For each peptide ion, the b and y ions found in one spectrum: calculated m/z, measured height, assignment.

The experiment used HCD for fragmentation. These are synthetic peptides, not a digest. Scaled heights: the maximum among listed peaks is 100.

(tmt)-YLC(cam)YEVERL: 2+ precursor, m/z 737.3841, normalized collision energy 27
132.102=4 "y1"
288.203=53 "y2"
393.234=50 "b1"
506.318=26 "b2"
516.314=63 "y4"
645.357=8 "y5"
666.348=20 "b3"
671.837=100 "b8(2+)"
808.420=10 "y6"
829.412=15 "b4"
958.454=59 "b5"
968.451=25 "y7"
1057.523=30 "b6"
1081.535=33 "y8"
1186.565=39 "b7"

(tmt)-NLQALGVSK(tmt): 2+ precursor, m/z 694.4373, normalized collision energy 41
344.213=100 "b1"
376.276=26 "y1"
457.297=48 "b2"
463.308=46 "y2"
562.376=10 "y3"
585.356=81 "b3"
619.398=41 "y4"
656.393=53 "b4"
732.482=24 "y5"
769.477=19 "b5"
803.519=22 "y6"
826.498=30 "b6"
925.567=7 "b7"
931.577=8 "y7"
1012.599=3 "b8"
1044.661=6 "y8"

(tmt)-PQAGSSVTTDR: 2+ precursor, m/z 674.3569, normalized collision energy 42
175.119=100 "y1"
290.146=7 "y2"
327.223=2 "b1"
391.194=6 "y3"
455.282=30 "b2"
492.241=7 "y4"
526.319=13 "b3"
583.340=11 "b4"
591.310=3 "y5"
670.372=15 "b5"
678.342=5 "y6"
757.404=34 "b6"
765.374=5 "y7"
822.395=12 "y8"
856.473=14 "b7"
893.432=14 "y9"
957.520=6 "b8"
1021.491=5 "y10"
1173.595=16 "b10"

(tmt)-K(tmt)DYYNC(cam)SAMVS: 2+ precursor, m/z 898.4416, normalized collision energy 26
205.118=2 "y2"
336.159=1 "y3"
571.816=3 "b5(2+)"
587.428=1 "b1"
651.831=9 "b6(2+)"
695.347=24 "b7(2+)"
702.455=6 "b2"
730.866=88 "b8(2+)"
796.386=100 "b9(2+)"
845.920=59 "b10(2+)"
865.518=1 "b3"
1028.582=2 "b4"
1142.625=2 "b5"
1460.724=2 "b8"